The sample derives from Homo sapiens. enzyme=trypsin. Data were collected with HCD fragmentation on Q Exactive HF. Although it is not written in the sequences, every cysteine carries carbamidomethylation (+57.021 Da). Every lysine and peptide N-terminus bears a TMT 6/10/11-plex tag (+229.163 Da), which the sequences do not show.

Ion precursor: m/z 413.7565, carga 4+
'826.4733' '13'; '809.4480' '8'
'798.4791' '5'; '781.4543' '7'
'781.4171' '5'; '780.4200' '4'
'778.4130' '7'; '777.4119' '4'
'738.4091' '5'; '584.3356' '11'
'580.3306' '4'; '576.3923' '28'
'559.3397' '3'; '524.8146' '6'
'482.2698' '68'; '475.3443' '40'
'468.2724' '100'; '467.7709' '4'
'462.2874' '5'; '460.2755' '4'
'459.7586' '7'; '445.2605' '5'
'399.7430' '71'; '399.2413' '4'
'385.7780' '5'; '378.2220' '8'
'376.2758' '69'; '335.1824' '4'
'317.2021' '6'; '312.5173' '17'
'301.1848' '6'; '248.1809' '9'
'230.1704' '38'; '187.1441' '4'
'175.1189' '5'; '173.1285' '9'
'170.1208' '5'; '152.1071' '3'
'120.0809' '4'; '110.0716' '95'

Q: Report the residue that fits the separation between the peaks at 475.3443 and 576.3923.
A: Difference 101.0480, in line with threonine (T) (residue mass 101.0477).

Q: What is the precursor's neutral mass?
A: Using (m/z − 1.00728) × 4, the mass is 1650.997 Da.

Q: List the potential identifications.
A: SQRPGAHLTVK (very strong, 99%)

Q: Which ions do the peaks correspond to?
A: imm(H) = 110.0716 | cleaved tag = 230.1704 | b3++ = 301.1848 | b1 = 317.2021 | y1 = 376.2758 | b5++ = 378.2220 | b2 = 445.2605 | y2 = 475.3443 | b7++ = 482.2698 | y3 = 576.3923 | b9-H2O++ = 580.3306 | b3-NH3 = 584.3356 | b5-NH3 = 738.4091 | a6 = 798.4791 | b6-NH3 = 809.4480 | b6 = 826.4733

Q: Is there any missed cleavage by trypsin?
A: No.

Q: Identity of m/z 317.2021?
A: At m/z 317.2021: b1, corresponding to the first residue (S), charge 1+.

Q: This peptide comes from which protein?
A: Heterogeneous nuclear ribonucleoprotein A1 (HNRNPA1, P09651), residues 95 to 105; number of other genes with the same peptide: 1.

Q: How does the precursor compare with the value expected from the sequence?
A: With a calculated m/z of 413.7557, the error comes to +2.0 ppm.